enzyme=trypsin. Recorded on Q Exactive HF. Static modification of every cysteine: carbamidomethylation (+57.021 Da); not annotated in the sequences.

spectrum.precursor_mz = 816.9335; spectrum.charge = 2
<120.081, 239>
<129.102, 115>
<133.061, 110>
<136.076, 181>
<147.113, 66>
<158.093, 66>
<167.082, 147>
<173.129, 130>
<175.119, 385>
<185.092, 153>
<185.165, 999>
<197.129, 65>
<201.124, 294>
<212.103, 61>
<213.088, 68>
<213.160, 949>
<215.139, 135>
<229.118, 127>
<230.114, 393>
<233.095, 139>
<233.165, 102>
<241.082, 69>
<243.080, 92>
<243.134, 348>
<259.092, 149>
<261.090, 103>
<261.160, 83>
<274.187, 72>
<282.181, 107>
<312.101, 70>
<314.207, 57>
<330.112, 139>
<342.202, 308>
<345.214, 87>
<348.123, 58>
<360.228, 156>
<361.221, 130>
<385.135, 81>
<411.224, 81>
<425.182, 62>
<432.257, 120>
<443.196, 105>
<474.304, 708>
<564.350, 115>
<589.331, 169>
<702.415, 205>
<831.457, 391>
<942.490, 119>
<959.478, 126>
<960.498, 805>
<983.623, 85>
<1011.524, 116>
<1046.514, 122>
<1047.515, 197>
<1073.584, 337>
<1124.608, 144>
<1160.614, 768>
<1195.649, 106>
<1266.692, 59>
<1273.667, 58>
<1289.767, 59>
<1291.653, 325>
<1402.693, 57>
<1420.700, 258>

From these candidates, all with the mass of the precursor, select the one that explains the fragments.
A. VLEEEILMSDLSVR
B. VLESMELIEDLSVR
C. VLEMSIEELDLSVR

It is C, VLEMSIEELDLSVR. The counts of b and y ions that match are 9 for A, 11 for B and 14 for C.

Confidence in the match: strong, 90%
Fragment annotation:
158.09: y(1)-NH3+
173.13: internal-SI-CO
175.12: y(1)+
185.17: a(2)+
201.12: internal-SI
213.16: b(2)+
215.14: internal-LE-CO
229.12: internal-LD
233.10: internal-EM-CO
241.08: internal-EE-H2O
243.08: internal-EM-H2O
243.13: internal-LE
259.09: internal-EE
261.09: internal-EM
274.19: y(2)+
314.21: a(3)+
330.11: internal-EMS-H2O
342.20: b(3)+
348.12: internal-EMS
361.22: y(3)+
474.30: y(4)+
589.33: y(5)+
702.42: y(6)+
831.46: y(7)+
942.49: y(8)-H2O+
960.50: y(8)+
1073.58: y(9)+
1160.61: y(10)+
1291.65: y(11)+
1402.69: y(12)-H2O+
1420.70: y(12)+